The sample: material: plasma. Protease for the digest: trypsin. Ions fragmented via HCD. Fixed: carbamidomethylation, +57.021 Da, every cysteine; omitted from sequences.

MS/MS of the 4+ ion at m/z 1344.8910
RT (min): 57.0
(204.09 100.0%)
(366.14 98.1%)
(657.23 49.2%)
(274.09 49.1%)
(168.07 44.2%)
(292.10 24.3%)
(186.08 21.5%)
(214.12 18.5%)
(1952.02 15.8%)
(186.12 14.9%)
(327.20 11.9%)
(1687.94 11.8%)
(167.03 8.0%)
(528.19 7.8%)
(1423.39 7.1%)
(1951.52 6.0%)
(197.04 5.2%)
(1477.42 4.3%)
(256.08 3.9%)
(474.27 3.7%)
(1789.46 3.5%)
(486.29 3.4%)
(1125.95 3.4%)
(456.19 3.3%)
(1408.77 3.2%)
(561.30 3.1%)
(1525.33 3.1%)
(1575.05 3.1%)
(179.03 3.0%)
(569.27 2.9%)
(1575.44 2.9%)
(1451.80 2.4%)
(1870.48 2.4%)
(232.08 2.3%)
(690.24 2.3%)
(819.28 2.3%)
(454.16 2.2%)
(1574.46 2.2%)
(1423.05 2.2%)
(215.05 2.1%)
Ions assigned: none
Top hit: unassigned
Precursor neutral mass: 5375.535 Da